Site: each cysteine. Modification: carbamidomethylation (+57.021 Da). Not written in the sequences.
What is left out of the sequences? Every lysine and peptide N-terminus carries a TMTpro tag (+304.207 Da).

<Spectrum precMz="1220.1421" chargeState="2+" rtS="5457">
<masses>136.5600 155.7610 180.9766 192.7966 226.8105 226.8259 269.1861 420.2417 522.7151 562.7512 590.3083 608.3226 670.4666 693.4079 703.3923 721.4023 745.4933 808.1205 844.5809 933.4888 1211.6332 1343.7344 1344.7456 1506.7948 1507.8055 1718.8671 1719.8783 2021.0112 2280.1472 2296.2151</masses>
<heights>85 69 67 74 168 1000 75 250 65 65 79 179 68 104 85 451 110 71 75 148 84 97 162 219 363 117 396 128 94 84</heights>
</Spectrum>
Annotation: 1343.7344 -> y13, 1506.7948 -> y14, 1718.8671 -> y16, 420.2417 -> b1, 608.3226 -> b3, 721.4023 -> b4, 933.4888 -> b6, 590.3083 -> b3-18, 703.3923 -> b4-18, 693.4079 -> a4, 1211.6332 -> prec-17^2, 1507.8055 -> y14+i
Top candidate: DSTLPDYPLATTLGLMAEAR
P(correct): 90%
Modifications: only the fixed ones | Elemental formula: C101[13C]7H176N24[15N]2O35S | Precursor error: +0.4 ppm | Explained intensity: 43% | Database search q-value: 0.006 | Protein: Glycoprotein endopeptidase (Bd3788, Q6MGY1) | Order not fixed by the main ion series: S2-T3, P5-D6, P8-R20

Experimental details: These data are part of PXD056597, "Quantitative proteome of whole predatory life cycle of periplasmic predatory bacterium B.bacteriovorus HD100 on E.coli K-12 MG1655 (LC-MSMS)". The sample was sourced from Bdellovibrio bacteriovorus HD100. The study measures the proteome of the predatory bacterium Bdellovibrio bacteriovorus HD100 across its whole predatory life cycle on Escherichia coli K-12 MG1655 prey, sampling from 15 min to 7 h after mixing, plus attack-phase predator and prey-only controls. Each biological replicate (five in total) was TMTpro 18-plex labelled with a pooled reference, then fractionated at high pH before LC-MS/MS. The sample: strain: HD100 and K-12 MG1655; material: cell pellet; genotype: wild type; medium: Ca/HEPES buffer. Digestion enzyme: trypsin. The experiment used Orbitrap Fusion Lumos as its mass spectrometer.